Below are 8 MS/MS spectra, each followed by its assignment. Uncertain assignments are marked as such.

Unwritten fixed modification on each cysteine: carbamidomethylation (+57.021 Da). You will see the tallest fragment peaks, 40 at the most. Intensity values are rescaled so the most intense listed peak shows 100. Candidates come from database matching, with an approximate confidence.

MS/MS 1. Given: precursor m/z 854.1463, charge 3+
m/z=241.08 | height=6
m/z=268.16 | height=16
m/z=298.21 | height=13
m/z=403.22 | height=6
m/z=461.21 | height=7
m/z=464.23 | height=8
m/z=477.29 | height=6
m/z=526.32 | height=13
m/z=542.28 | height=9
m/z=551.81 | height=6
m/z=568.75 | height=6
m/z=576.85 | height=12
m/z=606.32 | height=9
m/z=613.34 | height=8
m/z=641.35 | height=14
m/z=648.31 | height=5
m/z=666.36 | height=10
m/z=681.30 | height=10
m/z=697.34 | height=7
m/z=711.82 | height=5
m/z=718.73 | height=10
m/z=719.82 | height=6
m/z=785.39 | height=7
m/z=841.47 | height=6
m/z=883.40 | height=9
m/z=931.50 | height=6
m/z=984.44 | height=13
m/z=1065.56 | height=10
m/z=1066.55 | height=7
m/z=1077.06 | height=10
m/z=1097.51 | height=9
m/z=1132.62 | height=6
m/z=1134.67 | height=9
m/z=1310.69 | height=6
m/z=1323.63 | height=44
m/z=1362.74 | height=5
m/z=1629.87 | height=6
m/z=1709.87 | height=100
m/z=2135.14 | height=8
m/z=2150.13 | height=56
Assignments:
* 1065.56 = y9+
* 2150.13 = y19+
* 298.21 = b3+ +ALL
* 526.32 = b10++
* 576.85 = b11++ +T
* 1066.55 = y19-H2O++
* 1134.67 = b11-H2O+
* 268.16 = int LPG
* 542.28 = int PGHHL
* 641.35 = int PGHHLV
Proposed peptide: ALLLPGHHLVTVMLSGIKCPTFR (confidence 0.60); or other (confidence 0.40)

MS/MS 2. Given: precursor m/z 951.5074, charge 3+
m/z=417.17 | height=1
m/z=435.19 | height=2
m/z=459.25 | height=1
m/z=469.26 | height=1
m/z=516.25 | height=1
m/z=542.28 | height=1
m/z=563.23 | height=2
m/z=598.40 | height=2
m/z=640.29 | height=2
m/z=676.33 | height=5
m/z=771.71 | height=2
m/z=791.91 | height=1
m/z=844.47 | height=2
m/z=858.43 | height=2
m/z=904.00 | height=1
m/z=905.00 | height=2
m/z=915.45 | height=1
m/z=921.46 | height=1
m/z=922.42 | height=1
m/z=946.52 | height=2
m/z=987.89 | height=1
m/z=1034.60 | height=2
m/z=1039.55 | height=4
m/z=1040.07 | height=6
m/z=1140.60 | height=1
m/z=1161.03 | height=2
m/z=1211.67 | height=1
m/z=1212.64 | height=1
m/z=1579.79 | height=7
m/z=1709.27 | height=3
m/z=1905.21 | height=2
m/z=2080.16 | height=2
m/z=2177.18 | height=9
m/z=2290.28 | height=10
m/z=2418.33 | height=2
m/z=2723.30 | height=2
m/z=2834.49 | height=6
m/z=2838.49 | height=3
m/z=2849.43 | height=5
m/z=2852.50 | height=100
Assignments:
* 1579.79 = y14+
* 1039.55 = y19++
* 2177.18 = y20+ +V
* 2290.28 = y21+ +I
* 2418.33 = y22+ +Q
* 435.19 = b4+
* 676.33 = b6+ +QI
* 417.17 = b4-H2O+
* 915.45 = b9-H2O+
* 2852.50 = precursor+
Proposed peptide: EGTFQIVGTLVKPESVKPDFAVEAYK (confidence 0.60); or other (confidence 0.40)

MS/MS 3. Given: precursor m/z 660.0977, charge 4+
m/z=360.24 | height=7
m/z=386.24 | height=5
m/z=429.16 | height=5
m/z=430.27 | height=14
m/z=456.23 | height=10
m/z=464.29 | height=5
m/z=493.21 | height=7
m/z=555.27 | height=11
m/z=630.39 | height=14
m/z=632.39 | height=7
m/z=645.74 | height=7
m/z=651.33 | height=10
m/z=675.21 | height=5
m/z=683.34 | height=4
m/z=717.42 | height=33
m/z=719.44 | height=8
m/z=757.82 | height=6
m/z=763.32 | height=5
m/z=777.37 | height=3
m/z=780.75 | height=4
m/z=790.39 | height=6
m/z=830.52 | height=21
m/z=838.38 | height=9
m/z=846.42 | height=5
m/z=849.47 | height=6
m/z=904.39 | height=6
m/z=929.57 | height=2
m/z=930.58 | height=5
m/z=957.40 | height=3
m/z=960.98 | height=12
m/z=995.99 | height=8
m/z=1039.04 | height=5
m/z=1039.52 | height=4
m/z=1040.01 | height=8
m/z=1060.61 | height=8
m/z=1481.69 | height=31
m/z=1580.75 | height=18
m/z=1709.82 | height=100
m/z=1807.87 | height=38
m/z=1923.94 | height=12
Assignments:
* 430.27 = y4+
* 630.39 = y6+ +SL
* 717.42 = y7+ +S
* 830.52 = y8+ +L
* 929.57 = y9+ +V
* 683.34 = b11++
* 790.39 = b13++ +DV
* 1807.87 = b15+ +EV
* 960.98 = b16++ +L
* 493.21 = b8-NH3++
* 995.99 = b17-NH3++
Proposed peptide: KGNRECEQILHDVEVLSSLALAR (confidence 0.90)
Bonds covered: 7 of 22

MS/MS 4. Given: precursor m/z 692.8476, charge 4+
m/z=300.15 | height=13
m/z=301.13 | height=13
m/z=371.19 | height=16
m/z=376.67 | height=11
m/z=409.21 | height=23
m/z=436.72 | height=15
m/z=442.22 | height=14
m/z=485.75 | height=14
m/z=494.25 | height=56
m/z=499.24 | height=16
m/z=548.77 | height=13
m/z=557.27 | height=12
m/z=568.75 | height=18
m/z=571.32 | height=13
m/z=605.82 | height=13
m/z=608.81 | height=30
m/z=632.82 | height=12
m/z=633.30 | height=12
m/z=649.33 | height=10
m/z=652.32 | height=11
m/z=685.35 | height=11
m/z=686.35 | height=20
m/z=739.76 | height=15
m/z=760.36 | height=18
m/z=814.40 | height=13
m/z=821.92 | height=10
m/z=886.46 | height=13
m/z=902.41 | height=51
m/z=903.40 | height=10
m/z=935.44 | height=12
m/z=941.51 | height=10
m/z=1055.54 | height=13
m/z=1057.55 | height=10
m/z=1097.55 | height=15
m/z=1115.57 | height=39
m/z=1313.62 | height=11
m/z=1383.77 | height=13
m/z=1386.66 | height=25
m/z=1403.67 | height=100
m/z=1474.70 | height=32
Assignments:
* 409.21 = y3+ +FDK
* 685.35 = y5+ +YL
* 814.40 = y6+ +E
* 1055.54 = y9+ +GLA
* 902.41 = b8+
* 1403.67 = b13+
* 1474.70 = b14+ +A
* 821.92 = b16++ +PA
* 652.32 = b20+++
* 633.30 = b6-H2O+
* 499.24 = b9-H2O++
* 1097.55 = b10-NH3+
* 548.77 = b10-H2O++
* 1386.66 = b13-NH3+
* 371.19 = int GLAE
Proposed peptide: ELGDHVHNLVTMGAPAAGLAEYLFDK (confidence 0.90)
Bonds covered: 8 of 25

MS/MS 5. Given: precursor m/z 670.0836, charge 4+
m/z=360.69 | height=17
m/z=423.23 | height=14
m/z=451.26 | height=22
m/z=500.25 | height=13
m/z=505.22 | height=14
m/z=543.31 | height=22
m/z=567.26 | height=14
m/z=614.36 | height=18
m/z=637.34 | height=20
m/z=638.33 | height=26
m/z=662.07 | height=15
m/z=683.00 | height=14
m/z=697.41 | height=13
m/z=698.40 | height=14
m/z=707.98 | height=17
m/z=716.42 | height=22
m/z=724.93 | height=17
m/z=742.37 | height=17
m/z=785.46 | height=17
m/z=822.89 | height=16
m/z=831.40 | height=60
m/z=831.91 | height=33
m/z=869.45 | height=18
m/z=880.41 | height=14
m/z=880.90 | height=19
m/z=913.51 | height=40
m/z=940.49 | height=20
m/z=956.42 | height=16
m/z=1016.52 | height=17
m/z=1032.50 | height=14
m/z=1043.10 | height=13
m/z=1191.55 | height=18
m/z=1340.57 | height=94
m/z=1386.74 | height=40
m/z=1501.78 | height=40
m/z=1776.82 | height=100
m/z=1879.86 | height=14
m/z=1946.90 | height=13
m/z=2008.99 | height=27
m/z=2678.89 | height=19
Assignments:
* 543.31 = y5+
* 785.46 = y7+ +NK
* 913.51 = y8+ +Q
* 1386.74 = y12+
* 1501.78 = y13+ +D
* 831.40 = y14++ +C
* 1776.82 = y15+ +D
* 1032.50 = y17++ +TW
* 614.36 = b6+
* 1016.52 = b9+ +TWD
* 822.89 = y14-NH3++
* 880.41 = y15-NH3++
* 697.41 = b7-H2O+
* 500.25 = b9-NH3++
Proposed peptide: FKPAIGTWDCDTCLVQNKPEAVK (confidence 0.90)
Bonds covered: 8 of 22

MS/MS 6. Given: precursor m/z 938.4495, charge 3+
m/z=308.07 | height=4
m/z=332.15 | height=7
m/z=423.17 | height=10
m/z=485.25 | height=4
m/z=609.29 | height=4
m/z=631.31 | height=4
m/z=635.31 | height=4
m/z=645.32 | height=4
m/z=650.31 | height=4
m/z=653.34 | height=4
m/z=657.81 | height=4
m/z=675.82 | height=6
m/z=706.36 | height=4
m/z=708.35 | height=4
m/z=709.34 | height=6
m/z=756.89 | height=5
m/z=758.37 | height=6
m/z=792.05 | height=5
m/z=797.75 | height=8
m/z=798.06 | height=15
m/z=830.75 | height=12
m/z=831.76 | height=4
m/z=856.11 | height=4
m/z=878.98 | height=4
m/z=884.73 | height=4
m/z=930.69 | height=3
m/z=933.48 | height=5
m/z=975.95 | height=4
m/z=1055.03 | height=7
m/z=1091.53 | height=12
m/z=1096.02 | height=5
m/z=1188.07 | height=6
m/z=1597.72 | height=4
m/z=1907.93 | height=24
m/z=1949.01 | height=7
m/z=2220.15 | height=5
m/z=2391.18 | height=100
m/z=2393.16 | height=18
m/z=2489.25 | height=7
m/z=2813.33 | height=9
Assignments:
* 1907.93 = y17+
* 2391.18 = y21+
* 830.75 = y22+++ +V
* 423.17 = b3+ +YCV
* 2813.33 = precursor+
Proposed peptide: YCVPLCIDGNPVLLSHHNVMGDFR (confidence 0.60); or other (confidence 0.40)

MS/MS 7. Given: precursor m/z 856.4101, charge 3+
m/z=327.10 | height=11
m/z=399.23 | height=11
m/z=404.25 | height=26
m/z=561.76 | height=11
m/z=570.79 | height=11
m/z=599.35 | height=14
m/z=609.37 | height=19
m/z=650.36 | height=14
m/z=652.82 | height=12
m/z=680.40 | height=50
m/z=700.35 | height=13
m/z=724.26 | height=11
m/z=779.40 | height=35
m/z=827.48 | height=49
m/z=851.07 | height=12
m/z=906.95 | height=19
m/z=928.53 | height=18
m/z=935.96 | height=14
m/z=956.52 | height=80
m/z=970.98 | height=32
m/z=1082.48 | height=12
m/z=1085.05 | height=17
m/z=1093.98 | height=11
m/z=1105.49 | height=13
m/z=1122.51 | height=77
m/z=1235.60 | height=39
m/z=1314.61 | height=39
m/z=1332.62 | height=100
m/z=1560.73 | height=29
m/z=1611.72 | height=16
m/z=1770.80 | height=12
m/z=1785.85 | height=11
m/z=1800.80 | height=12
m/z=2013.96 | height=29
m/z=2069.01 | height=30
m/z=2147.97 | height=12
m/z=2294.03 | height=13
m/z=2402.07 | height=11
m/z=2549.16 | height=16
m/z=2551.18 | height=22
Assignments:
* 404.25 = y4+
* 650.36 = y6+ +M(ox)V
* 779.40 = y7+ +E
* 1122.51 = y10+ +DNN
* 561.76 = y10++
* 1235.60 = y11+ +L
* 1611.72 = y14+ +CDT
* 399.23 = b3+ +EIR
* 609.37 = b5+ +PL
* 680.40 = b6+ +A
* 827.48 = b7+ +F
* 956.52 = b8+ +E
* 1332.62 = b11+ +CDT
* 1560.73 = b13+ +LD
* 1082.48 = b18++
* 1105.49 = y10-NH3+
* 1314.61 = b11-H2O+
* 1770.80 = b15-H2O+
* 928.53 = a8+
Proposed peptide: EIRPLAFECDTLDNNEM(ox)VASVK (confidence 0.99)
Bonds covered: 11 of 21

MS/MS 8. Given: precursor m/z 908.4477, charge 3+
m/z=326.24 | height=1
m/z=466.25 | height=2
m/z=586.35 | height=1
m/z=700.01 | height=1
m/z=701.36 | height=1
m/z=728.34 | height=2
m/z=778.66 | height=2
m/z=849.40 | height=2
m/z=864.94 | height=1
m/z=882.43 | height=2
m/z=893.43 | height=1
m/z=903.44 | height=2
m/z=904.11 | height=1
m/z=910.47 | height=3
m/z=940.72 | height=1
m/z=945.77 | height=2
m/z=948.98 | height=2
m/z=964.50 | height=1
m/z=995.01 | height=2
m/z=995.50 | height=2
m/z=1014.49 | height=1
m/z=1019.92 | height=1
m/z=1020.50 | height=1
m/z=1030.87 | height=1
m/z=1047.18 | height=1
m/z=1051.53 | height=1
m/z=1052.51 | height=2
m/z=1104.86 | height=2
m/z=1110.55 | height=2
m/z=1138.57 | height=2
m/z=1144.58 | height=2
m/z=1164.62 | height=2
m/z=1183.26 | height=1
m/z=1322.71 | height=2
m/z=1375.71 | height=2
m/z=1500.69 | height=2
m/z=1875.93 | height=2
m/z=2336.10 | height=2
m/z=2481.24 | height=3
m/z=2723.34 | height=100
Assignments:
* 1110.55 = y8+
* 1322.71 = y10+ +VL
* 864.94 = y14++
* 1875.93 = y15+ +F
* 995.01 = y16++ +I
* 995.50 = b9+
* 1052.51 = b10+ +G
* 1500.69 = b14+
* 2723.34 = precursor+
Proposed peptide: KDTFGADIFGAYDVLFHHWLQSR (confidence 0.90)
Bonds covered: 7 of 22

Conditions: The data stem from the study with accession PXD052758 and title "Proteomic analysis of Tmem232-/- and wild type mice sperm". In terms of species, the sample is from Mus musculus. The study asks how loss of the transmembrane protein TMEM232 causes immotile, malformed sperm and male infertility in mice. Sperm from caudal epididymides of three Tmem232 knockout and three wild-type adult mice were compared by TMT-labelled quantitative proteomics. Proteolytic enzyme: trypsin. Recorded on timsTOF Pro. Processing: isotope clusters collapsed and converted to charge 1; other peaks left as measured.